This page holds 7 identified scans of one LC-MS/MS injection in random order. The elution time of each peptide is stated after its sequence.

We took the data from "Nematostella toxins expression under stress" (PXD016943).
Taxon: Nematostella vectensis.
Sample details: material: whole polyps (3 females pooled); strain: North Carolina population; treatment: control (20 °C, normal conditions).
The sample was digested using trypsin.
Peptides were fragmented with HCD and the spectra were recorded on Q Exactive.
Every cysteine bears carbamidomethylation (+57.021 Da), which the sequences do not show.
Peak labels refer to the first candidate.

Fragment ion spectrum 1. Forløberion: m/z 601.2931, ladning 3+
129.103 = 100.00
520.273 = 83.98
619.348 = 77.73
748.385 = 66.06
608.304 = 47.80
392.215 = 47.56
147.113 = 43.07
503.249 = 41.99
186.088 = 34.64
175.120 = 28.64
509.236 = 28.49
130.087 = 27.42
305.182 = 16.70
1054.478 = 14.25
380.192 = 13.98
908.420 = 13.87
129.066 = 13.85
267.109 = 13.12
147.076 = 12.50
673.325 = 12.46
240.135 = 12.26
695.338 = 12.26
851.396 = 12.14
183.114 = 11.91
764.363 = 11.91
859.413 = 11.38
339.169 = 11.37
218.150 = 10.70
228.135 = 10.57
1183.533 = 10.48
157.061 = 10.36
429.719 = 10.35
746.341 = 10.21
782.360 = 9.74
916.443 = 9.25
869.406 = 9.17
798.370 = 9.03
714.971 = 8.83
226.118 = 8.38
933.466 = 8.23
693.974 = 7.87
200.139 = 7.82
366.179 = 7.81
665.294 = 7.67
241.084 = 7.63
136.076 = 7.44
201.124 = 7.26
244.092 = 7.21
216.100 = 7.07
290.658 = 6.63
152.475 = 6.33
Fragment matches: {"y1-H2O": 129.103, "y1-NH3": 130.087, "y1": 147.113, "internal-GQ": 186.088, "y2-H2O": 200.139, "y2-NH3": 201.124, "internal-QS": 216.100, "y2": 218.150, "internal-VQ": 228.135, "internal-EH": 267.109, "y3": 305.182, "b6-H2O++": 339.169, "y7-NH3++": 366.179, "b3": 380.192, "y4": 392.215, "y8-H2O++": 429.719, "y5-NH3": 503.249, "b4": 509.236, "y5": 520.273, "b5": 608.304, "y6": 619.348, "b6": 695.338, "y7": 748.385, "b7-H2O": 764.363, "b7": 782.360, "b8-H2O": 851.396, "y8-NH3": 859.413, "b8": 869.406, "b9-H2O": 908.420, "y9-NH3": 916.443, "y9": 933.466, "b10": 1054.478, "b11": 1183.533}
Assignment: IEHEVSSSGQEVQSSAK
Estimated probability: 0.99
Elution time: 22.5 minutes

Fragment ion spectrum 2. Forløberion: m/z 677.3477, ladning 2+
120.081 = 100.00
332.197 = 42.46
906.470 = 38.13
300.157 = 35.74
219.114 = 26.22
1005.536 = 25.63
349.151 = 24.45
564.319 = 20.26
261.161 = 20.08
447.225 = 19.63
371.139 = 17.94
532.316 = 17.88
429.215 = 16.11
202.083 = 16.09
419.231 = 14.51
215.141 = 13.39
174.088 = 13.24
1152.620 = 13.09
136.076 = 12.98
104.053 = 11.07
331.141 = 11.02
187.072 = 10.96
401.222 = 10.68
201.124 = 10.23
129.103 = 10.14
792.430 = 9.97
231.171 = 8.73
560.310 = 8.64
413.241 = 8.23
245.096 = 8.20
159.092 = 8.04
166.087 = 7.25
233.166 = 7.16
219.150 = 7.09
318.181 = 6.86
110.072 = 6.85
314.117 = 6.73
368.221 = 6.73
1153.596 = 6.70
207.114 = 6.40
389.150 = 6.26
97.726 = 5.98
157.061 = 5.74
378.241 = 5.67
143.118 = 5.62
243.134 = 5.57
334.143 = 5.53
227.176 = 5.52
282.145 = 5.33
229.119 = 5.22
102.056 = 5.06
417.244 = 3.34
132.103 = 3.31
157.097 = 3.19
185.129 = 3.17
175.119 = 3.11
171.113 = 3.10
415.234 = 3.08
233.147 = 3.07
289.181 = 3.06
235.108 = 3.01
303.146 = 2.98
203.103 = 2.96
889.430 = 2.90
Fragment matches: {"imm E": 102.056, "imm F": 120.081, "y1": 132.103, "a2": 174.088, "b2": 202.083, "b3-H2O": 331.141, "b3": 349.151, "y3": 417.244, "y4": 564.319, "y6": 792.430, "y7-NH3": 889.430, "y7": 906.470, "y8": 1005.536, "y9": 1152.620}
Assignment: NSFVNDIFERI
Estimated probability: 0.99
Elution time: 126.0 minutes

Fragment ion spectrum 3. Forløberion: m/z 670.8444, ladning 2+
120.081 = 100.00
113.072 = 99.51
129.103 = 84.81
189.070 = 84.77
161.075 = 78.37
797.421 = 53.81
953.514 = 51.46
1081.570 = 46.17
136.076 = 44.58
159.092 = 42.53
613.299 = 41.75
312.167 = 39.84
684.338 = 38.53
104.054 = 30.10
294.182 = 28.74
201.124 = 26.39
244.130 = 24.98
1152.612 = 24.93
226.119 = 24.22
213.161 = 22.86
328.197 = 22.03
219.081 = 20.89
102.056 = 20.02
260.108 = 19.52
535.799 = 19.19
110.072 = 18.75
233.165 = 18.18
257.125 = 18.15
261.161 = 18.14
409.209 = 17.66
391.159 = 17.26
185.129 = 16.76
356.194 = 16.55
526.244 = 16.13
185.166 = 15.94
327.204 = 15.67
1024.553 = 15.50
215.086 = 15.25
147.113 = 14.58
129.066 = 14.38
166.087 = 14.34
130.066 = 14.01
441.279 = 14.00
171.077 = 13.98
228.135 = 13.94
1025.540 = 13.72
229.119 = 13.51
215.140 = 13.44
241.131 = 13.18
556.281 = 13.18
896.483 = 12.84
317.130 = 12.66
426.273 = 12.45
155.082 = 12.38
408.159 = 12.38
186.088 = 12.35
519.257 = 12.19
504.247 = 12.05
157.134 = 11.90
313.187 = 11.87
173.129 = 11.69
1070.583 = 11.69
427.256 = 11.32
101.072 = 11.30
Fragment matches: {"internal-AG-CO": 101.072, "imm M": 104.054, "imm F": 120.081, "internal-AG": 129.066, "internal-LA-CO": 157.134, "a2": 161.075, "y1": 166.087, "internal-LA": 185.129, "internal-VL-CO": 185.166, "internal-GAG": 186.088, "b2": 189.070, "internal-VL": 213.161, "internal-AGV": 228.135, "internal-DK": 244.130, "internal-AGAG": 257.125, "b3": 260.108, "y2": 294.182, "b4": 317.130, "y3": 409.209, "b7-H2O": 526.244, "y4": 556.281, "y5": 613.299, "y6": 684.338, "y7": 797.421, "y8": 896.483, "y9": 953.514, "y10": 1024.553, "y11": 1081.570, "y12": 1152.612}
Assignment: GMAGAGVLAGFDKF
Estimated probability: 0.99
Elution time: 114.3 minutes

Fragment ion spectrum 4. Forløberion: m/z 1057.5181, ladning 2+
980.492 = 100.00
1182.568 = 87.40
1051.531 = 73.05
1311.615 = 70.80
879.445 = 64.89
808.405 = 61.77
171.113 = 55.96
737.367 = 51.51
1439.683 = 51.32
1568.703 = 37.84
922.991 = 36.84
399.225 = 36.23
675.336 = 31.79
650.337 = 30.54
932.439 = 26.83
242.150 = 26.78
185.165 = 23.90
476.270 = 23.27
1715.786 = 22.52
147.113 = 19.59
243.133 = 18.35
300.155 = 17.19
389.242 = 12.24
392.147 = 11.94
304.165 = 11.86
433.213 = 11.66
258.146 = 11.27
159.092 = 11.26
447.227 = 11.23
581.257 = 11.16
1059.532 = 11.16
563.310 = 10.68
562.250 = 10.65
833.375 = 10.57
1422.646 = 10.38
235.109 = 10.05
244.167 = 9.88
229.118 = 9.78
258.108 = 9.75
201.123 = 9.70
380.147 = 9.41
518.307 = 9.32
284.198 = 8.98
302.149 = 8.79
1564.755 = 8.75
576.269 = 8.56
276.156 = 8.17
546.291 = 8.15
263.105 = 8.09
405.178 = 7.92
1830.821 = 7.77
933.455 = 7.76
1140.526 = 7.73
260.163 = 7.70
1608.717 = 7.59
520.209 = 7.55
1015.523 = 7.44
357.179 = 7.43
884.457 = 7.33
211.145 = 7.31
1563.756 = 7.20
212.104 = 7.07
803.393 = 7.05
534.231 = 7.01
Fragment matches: {"y1": 147.113, "b2": 171.113, "internal-SL": 201.123, "internal-LD": 229.118, "internal-DF-CO": 235.109, "internal-LE": 243.133, "internal-EQ": 258.108, "y2-H2O": 258.146, "internal-DF": 263.105, "y2": 276.156, "b3": 284.198, "internal-ALD": 300.155, "y3": 389.242, "internal-DFE": 392.147, "b4": 399.225, "internal-FEQ": 405.178, "internal-ALDF": 447.227, "y4": 476.270, "internal-DFEQ": 520.209, "b5": 546.291, "y5": 563.310, "y6": 650.337, "b6": 675.336, "b7": 803.393, "b8": 932.439, "y12": 1182.568, "y13": 1311.615, "y14-NH3": 1422.646, "y14": 1439.683, "y15": 1568.703, "y16": 1715.786, "y17": 1830.821}
Assignment: VALDFEQEM(+15.99)ATAAASSSLEK
Estimated probability: 0.90
Elution time: 113.7 minutes

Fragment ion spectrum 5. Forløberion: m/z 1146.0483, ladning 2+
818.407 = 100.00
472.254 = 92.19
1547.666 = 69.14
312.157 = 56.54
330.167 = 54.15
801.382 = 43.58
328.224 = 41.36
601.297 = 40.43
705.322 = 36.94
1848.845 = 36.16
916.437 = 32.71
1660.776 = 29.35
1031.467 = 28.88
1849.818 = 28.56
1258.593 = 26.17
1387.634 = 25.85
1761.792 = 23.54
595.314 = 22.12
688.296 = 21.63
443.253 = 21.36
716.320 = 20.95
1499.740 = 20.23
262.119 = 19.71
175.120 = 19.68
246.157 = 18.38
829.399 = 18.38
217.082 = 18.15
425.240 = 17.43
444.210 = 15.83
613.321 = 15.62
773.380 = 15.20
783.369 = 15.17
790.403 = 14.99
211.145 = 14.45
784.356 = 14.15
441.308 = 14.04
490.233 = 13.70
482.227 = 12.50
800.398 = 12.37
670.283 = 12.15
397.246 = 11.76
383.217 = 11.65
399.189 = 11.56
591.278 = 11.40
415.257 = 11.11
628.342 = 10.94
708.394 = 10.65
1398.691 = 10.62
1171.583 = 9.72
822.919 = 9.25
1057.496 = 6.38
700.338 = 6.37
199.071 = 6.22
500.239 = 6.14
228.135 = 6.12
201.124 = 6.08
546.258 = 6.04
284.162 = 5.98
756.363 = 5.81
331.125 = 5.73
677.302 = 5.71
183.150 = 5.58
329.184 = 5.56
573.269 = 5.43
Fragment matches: {"y1": 175.120, "b2-H2O": 199.071, "internal-SI": 201.124, "b2": 217.082, "internal-NL": 228.135, "y2": 246.157, "b3-H2O": 312.157, "b3": 330.167, "a4": 415.257, "b4-H2O": 425.240, "b4": 443.253, "y4": 472.254, "y5": 601.297, "b6-H2O": 613.321, "y6": 716.320, "y7": 829.399, "y8": 916.437, "y9": 1031.467, "y11": 1258.593, "y12": 1387.634, "y13": 1547.666, "y14": 1660.776, "y15": 1761.792, "y16": 1848.845}
Assignment: ESIISTLCENLDSLDEPEAR
Estimated probability: 0.99
Elution time: 132.6 minutes

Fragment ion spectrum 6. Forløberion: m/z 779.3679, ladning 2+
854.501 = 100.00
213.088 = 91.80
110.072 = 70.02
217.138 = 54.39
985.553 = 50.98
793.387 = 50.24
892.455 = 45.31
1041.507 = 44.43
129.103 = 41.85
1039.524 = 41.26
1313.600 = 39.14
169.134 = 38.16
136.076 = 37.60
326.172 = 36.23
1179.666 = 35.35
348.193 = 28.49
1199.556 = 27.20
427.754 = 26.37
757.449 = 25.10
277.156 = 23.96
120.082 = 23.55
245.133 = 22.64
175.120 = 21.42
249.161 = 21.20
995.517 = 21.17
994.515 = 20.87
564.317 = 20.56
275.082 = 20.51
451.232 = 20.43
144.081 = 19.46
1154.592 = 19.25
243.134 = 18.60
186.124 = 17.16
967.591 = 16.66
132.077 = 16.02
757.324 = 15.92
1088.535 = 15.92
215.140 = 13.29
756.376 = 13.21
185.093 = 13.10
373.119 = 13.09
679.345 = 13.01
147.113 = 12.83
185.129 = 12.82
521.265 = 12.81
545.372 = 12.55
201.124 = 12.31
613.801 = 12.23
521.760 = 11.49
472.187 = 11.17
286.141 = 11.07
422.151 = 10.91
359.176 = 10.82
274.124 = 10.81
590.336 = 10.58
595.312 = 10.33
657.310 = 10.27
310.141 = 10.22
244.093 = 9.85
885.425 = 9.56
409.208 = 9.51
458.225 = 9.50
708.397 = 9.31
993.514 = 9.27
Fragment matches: {"imm F": 120.082, "y1": 175.120, "a2": 217.138, "b2": 245.133, "b3": 359.176, "internal-NCF": 422.151, "y3": 451.232, "y4": 564.317, "y10++": 657.310, "y5": 679.345, "y6": 793.387, "y7": 892.455, "y8": 1039.524, "y9": 1199.556, "y10": 1313.600}
Assignment: IMNCFVNDIFER
Estimated probability: 0.99
Elution time: 115.1 minutes

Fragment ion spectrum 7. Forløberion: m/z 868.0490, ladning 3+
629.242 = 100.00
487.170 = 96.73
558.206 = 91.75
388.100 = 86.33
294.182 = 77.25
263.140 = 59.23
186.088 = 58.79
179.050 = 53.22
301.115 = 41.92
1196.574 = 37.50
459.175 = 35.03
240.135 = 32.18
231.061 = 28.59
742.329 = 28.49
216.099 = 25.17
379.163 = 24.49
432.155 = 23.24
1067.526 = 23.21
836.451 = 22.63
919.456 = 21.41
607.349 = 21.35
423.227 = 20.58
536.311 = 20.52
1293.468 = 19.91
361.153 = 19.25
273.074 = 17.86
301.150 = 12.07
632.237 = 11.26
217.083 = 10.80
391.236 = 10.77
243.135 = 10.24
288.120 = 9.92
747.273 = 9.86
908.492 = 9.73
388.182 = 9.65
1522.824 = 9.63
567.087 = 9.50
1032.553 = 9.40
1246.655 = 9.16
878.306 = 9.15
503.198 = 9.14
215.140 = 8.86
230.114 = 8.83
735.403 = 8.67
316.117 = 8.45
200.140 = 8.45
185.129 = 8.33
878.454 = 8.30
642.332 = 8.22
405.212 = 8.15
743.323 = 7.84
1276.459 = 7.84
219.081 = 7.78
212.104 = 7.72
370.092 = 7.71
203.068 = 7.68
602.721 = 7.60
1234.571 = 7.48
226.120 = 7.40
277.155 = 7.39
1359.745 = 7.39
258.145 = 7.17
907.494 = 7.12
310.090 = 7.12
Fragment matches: {"b2": 186.088, "y2-NH3": 277.155, "internal-TDA": 288.120, "y2": 294.182, "b3": 301.115, "internal-ATQ": 301.150, "internal-AED": 316.117, "internal-MQT": 361.153, "y3-H2O": 405.212, "y3": 423.227, "b4": 432.155, "b5": 503.198, "y4": 536.311, "y5": 607.349, "b6": 632.237, "y6": 735.403, "b7": 747.273, "y7": 836.451, "b8": 878.306, "y8": 907.494, "y9": 1067.526, "y10": 1196.574, "b12-NH3": 1276.459, "b12": 1293.468}
Assignment: NADMAEDMQTDAIECATQALEKF
Estimated probability: 0.99
Elution time: 149.2 minutes